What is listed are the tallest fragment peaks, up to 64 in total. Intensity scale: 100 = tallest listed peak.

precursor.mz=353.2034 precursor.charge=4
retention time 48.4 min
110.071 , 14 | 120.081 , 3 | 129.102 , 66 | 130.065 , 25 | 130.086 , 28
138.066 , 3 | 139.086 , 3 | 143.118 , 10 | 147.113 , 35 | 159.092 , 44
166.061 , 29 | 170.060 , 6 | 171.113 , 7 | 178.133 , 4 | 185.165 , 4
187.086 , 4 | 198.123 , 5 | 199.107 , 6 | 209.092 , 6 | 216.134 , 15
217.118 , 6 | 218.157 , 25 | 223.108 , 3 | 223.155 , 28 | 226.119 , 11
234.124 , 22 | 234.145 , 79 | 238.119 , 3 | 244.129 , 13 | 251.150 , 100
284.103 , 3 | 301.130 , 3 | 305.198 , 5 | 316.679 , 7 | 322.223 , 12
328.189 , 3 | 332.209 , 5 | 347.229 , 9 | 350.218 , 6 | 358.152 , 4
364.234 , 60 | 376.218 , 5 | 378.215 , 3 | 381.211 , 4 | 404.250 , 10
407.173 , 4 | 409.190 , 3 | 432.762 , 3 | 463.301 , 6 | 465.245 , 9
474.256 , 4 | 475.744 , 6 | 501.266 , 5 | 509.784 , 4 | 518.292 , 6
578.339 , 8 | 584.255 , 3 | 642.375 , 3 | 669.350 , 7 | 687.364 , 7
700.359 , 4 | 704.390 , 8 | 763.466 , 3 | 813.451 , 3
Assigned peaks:
147.11 → y1
234.15 → y2
347.23 → y3
404.25 → y4
518.29 → y5
474.26 → y8++
251.15 → b2
364.23 → b3
463.30 → b4
129.10 → y1-H2O
130.09 → y1-NH3
216.13 → y2-H2O
217.12 → y2-NH3
501.27 → y5-NH3
465.25 → y8-H2O++
223.16 → a2
143.12 → internal GL-CO
171.11 → internal GL
244.13 → internal DK
301.13 → internal WN
328.19 → internal LVD
350.22 → internal HLV
358.15 → internal WNG
110.07 → imm. H
159.09 → imm. W
ID: IHLVDKWNGLSK
Estimated confidence: confident, 99%
Mods: none | Elemental formula: C65H104N18O17 | Calculated monoisotopic mass: 1408.7827 Da | Matched intensity: 68% | Bonds covered: 8 of 11 | Order not shown by the fragments: I1-H2, D5-W7

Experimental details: Biological source: Homo sapiens. Conditions of this sample: clinical group: histologically normal; time: adult; material: adrenal gland; extract: SDS-PAGE gel protein fractionation; method: gel fractionation, LTQ Orbitrap Elite; fraction: 11. Enzymatic digestion was performed using trypsin. Peptide fragmentation: HCD.